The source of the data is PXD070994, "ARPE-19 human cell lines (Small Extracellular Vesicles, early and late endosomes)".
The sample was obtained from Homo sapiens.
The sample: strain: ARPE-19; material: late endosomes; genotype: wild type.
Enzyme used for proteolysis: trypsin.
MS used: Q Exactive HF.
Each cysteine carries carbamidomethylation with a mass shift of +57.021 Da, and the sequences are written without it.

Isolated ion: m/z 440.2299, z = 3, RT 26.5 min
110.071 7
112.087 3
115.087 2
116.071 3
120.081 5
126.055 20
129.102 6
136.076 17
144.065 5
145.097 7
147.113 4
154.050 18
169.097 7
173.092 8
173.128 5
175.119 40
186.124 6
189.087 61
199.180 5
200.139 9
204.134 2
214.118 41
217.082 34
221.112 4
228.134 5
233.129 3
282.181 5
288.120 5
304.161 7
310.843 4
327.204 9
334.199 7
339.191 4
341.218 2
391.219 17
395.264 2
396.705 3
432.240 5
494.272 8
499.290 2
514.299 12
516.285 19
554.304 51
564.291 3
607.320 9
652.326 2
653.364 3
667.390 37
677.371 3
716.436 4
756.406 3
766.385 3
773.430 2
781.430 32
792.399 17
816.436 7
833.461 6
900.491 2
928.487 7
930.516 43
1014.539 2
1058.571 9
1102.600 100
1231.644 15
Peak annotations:
175.119: y1 +R
304.161: y2 +E
514.299: y4 +PL
833.461: y6 +YR
930.516: y7 +P
516.285: y8++ +T
1102.600: y9 +A
1231.644: y10 +E
217.082: b2 +SE
288.120: b3 +A
816.436: y6-NH3
1014.539: y8-NH3
607.320: y10-H2O++
189.087: a2
145.097: int AT-CO
173.092: int AT
756.406: int PYRPLE
112.087: immonium R-NH3
136.076: immonium Y
Leading candidate: SEATPYRPLER - high, 99%
Formula: C57H91N17O19
Theoretical neutral mass: 1317.6677 Da
Matched intensity: 50%
Observed mass: 1317.668 Da